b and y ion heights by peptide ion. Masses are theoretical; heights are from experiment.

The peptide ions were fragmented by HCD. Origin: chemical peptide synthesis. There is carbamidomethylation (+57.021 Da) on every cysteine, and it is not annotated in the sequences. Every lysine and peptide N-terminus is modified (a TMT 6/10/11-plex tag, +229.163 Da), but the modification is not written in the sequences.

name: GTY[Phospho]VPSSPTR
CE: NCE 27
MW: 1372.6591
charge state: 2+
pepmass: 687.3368
n | mz | norm. int. | Annotation
----- | ----- | ----- | -----
1 | 175.119 | 0.380 | y(1)
2 | 276.167 | 0.030 | y(2)
3 | 287.192 | 0.160 | b(1)
4 | 373.219 | 0.860 | y(3)
5 | 388.239 | 0.090 | b(2)
6 | 460.251 | 1.000 | y(4)
7 | 547.283 | 0.050 | y(5)
8 | 631.269 | 0.050 | b(3)
9 | 644.336 | 0.360 | y(6)
10 | 730.337 | 0.510 | b(4)
11 | 743.405 | 0.050 | y(7)
12 | 914.422 | 0.280 | b(6)
13 | 986.434 | 0.040 | y(8)
14 | 1001.454 | 0.120 | b(7)
15 | 1087.482 | 0.060 | y(9)
16 | 1199.555 | 0.080 | b(9)
//

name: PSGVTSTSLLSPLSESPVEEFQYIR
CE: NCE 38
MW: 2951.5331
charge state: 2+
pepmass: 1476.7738
n | mz | norm. int. | Annotation
----- | ----- | ----- | -----
1 | 175.119 | 0.560 | y(1)
2 | 288.203 | 0.140 | y(2)
3 | 414.255 | 0.460 | b(2)
4 | 451.266 | 0.160 | y(3)
5 | 471.276 | 0.790 | b(3)
6 | 570.345 | 1.000 | b(4)
7 | 579.325 | 0.130 | y(4)
8 | 671.393 | 0.540 | b(5)
9 | 726.393 | 0.510 | y(5)
10 | 758.425 | 0.460 | b(6)
11 | 855.436 | 0.390 | y(6)
12 | 859.472 | 0.410 | b(7)
13 | 946.504 | 0.900 | b(8)
14 | 947.483 | 0.400 | y(16)²⁺
15 | 984.479 | 0.100 | y(7)
16 | 1059.588 | 0.780 | b(9)
17 | 1172.672 | 0.750 | b(10)
18 | 1180.600 | 0.290 | y(9)
19 | 1259.704 | 0.440 | b(11)
20 | 1267.632 | 0.380 | y(10)
21 | 1469.841 | 0.080 | b(13)
22 | 1693.843 | 0.120 | y(14)
23 | 1780.875 | 0.120 | y(15)
//

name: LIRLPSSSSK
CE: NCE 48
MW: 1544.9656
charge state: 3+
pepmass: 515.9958
n | mz | norm. int. | Annotation
----- | ----- | ----- | -----
1 | 306.723 | 0.470 | b(3)²⁺
2 | 343.254 | 1.000 | b(1)
3 | 376.276 | 0.350 | y(1)
4 | 411.232 | 0.030 | y(6)²⁺
5 | 455.308 | 0.070 | b(6)²⁺
6 | 456.338 | 0.420 | b(2)
7 | 463.308 | 0.290 | y(2)
8 | 498.824 | 0.010 | b(7)²⁺
9 | 542.340 | 0.010 | b(8)²⁺
10 | 550.340 | 0.230 | y(3)
11 | 585.856 | 0.030 | b(9)²⁺
12 | 602.367 | 0.030 | y(9)²⁺
13 | 612.439 | 0.050 | b(3)
14 | 637.372 | 0.200 | y(4)
15 | 724.404 | 0.180 | y(5)
16 | 821.457 | 0.210 | y(6)
17 | 934.541 | 0.030 | y(7)
18 | 1203.726 | 0.010 | y(9)
//

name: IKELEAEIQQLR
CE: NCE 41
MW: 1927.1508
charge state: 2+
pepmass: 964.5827
n | mz | norm. int. | Annotation
----- | ----- | ----- | -----
1 | 175.119 | 0.510 | y(1)
2 | 288.203 | 0.080 | y(2)
3 | 343.254 | 0.360 | b(1)
4 | 416.262 | 0.080 | y(3)
5 | 544.320 | 0.060 | y(4)
6 | 571.863 | 0.280 | b(6)²⁺
7 | 636.384 | 1.000 | b(7)²⁺
8 | 657.404 | 0.420 | y(5)
9 | 692.926 | 0.380 | b(8)²⁺
10 | 700.512 | 0.180 | b(2)
11 | 756.956 | 0.310 | b(9)²⁺
12 | 786.447 | 0.050 | y(6)
13 | 793.459 | 0.170 | y(11)²⁺
14 | 820.985 | 0.190 | b(10)²⁺
15 | 829.555 | 0.200 | b(3)
16 | 857.484 | 0.450 | y(7)
17 | 942.639 | 0.140 | b(4)
18 | 986.527 | 0.070 | y(8)
19 | 1071.681 | 0.360 | b(5)
20 | 1099.611 | 0.210 | y(9)
21 | 1142.719 | 0.150 | b(6)
22 | 1228.653 | 0.210 | y(10)
23 | 1271.761 | 0.450 | b(7)
24 | 1384.845 | 0.060 | b(8)
25 | 1585.911 | 0.150 | y(11)
26 | 1754.046 | 0.070 | b(11)
//

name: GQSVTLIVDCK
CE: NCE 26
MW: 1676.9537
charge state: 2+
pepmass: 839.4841
n | mz | norm. int. | Annotation
----- | ----- | ----- | -----
1 | 287.192 | 0.070 | b(1)
2 | 376.276 | 0.190 | y(1)
3 | 415.250 | 0.140 | b(2)
4 | 502.282 | 0.120 | b(3)
5 | 536.306 | 1.000 | y(2)
6 | 601.351 | 0.240 | b(4)
7 | 651.333 | 0.260 | y(3)
8 | 702.398 | 0.160 | b(5)
9 | 750.402 | 0.280 | y(4)
10 | 815.482 | 0.270 | b(6)
11 | 863.486 | 0.230 | y(5)
12 | 928.567 | 0.290 | b(7)
13 | 976.570 | 0.120 | y(6)
14 | 1027.635 | 0.170 | b(8)
15 | 1077.618 | 0.260 | y(7)
16 | 1142.662 | 0.680 | b(9)
17 | 1176.686 | 0.070 | y(8)
18 | 1263.718 | 0.120 | y(9)
19 | 1302.693 | 0.050 | b(10)
20 | 1391.777 | 0.030 | y(10)
//

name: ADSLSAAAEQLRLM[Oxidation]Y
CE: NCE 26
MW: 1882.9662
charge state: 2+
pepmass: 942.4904
n | mz | norm. int. | Annotation
----- | ----- | ----- | -----
1 | 301.207 | 0.220 | b(1)
2 | 329.117 | 0.090 | y(2)
3 | 416.234 | 1.000 | b(2)
4 | 442.201 | 0.050 | y(3)
5 | 503.266 | 0.140 | b(3)
6 | 598.302 | 0.090 | y(4)
7 | 616.350 | 0.270 | b(4)
8 | 703.382 | 0.140 | b(5)
9 | 721.894 | 0.260 | b(12)²⁺
10 | 774.419 | 0.180 | b(6)
11 | 778.436 | 0.150 | b(13)²⁺
12 | 839.444 | 0.160 | y(6)
13 | 845.457 | 0.210 | b(7)
14 | 851.953 | 0.400 | b(14)²⁺
15 | 916.494 | 0.130 | b(8)
16 | 968.487 | 0.060 | y(7)
17 | 1039.524 | 0.100 | y(8)
18 | 1045.536 | 0.140 | b(9)
19 | 1110.561 | 0.080 | y(9)
20 | 1173.595 | 0.040 | b(10)
21 | 1181.598 | 0.050 | y(10)
22 | 1268.630 | 0.090 | y(11)
23 | 1286.679 | 0.050 | b(11)
24 | 1381.714 | 0.040 | y(12)
25 | 1468.746 | 0.160 | y(13)
//

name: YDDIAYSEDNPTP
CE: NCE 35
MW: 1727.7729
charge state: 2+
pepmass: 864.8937
n | mz | norm. int. | Annotation
----- | ----- | ----- | -----
1 | 116.071 | 0.200 | y(1)
2 | 217.118 | 0.050 | y(2)
3 | 314.171 | 0.130 | y(3)
4 | 393.234 | 0.110 | b(1)
5 | 508.260 | 0.160 | b(2)
6 | 623.287 | 0.800 | b(3)
7 | 736.371 | 0.500 | b(4)
8 | 807.409 | 1.000 | b(5)
9 | 970.472 | 0.460 | b(6)
10 | 1057.504 | 0.150 | b(7)
11 | 1186.547 | 0.060 | b(8)
12 | 1301.573 | 0.300 | b(9)
13 | 1415.616 | 0.230 | b(10)
//